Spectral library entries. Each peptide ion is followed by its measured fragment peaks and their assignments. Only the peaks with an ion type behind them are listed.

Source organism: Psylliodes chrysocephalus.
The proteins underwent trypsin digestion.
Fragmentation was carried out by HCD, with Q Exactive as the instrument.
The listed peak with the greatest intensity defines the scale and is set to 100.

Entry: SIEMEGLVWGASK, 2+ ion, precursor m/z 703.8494
    102.055;6 immonium E
    129.102;11 y1-H2O
    130.086;9 y1-NH3
    147.113;15 y1
    159.091;4 immonium W
    173.128;100 a2
    201.123;50 b2
    233.096;7 int(EM-CO)
    234.145;9 y2
    243.080;5 int(EM-H2O)
    261.090;8 int(EM)
    305.180;4 y3
    312.155;8 b3-H2O
    330.166;37 b3
    362.203;21 y4
    548.283;33 y5
    647.353;17 y6
    817.457;31 y8
    946.500;22 y9
    1077.538;20 y10
    1206.583;21 y11
Posterior probability: 0.90

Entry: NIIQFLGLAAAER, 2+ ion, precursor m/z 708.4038
    101.071;12 immonium Q
    120.081;39 immonium F
    175.119;20 y1
    199.180;20 int(II-CO)
    200.139;100 a2
    227.175;19 int(II)
    228.134;84 b2
    242.150;23 int(IQ)
    276.133;15 int(QF)
    341.218;28 b3
    375.200;8 y3
    446.236;10 y4
    469.275;5 b4
    517.272;16 y5
    529.290;5 y10-H2O 2+
    616.344;9 b5
    630.357;8 y6
    687.378;60 y7
    800.463;36 y8
    947.530;54 y9
    1058.562;10 y10-NH3
    1075.588;53 y10
    1188.674;34 y11
Posterior probability: 0.99

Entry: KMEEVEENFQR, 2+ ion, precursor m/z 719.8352
    101.108;4 a1
    104.053;4 immonium M
    175.119;28 y1
    242.130;3 b2-H2O
    243.115;12 b2-NH3
    260.142;18 b2
    261.090;9 int(ME)
    303.177;10 y2
    358.160;3 int(EEV)
    371.175;15 b3-H2O
    389.185;14 b3
    390.130;4 int(MEE)
    450.246;9 y3
    490.233;3 a4
    500.220;4 b4-H2O
    518.228;11 b4
    564.290;20 y4
    617.296;12 b5
    693.328;26 y5
    710.827;14 p-H2O 2+
    711.322;33 p-NH3 2+
    746.343;4 b6
    822.377;60 y6
    875.388;3 b7
    921.441;47 y7
    1050.481;40 y8
    1161.505;14 y9-H2O
    1179.525;100 y9
    1310.569;83 y10
Posterior probability: 0.99

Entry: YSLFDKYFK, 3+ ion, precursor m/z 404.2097
    84.081;12 immonium K-NH3
    86.097;36 immonium L/I
    88.040;3 immonium D
    120.081;24 immonium F
    129.102;19 y1-H2O
    130.086;8 y1-NH3
    136.076;100 immonium Y
    147.113;15 y1
    173.128;47 int(SL-CO)
    183.113;1 int(SL-H2O)
    201.123;12 int(SL)
    223.107;9 a2
    233.164;6 int(LF-CO)
    244.129;3 int(DK)
    251.102;2 b2
    261.160;1 int(LF)
    263.104;2 int(FD)
    294.180;6 y2
    391.197;2 int(FDK)
    424.221;11 y6 2+
    457.245;6 y3
    480.762;7 y7 2+
    524.279;11 y8 2+
    554.260;6 int(FDKY)
    585.341;6 y4
    700.366;10 y5
    829.426;1 y6-H2O
    847.435;19 y6
Posterior probability: 0.99

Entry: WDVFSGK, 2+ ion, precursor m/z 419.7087
    72.081;30 immonium V
    84.081;26 immonium K-NH3
    88.040;3 immonium D
    120.081;70 immonium F
    129.102;33 y1-H2O
    130.086;12 y1-NH3
    147.113;28 y1
    159.092;100 immonium W
    186.123;6 y2-H2O
    187.106;5 y2-NH3
    204.134;20 y2
    215.102;3 int(DV)
    274.118;7 a2
    291.166;33 y3
    302.113;17 b2
    411.194;67 p-NH3 2+
    438.235;30 y4
    537.305;16 y5
    652.330;26 y6
Posterior probability: 0.99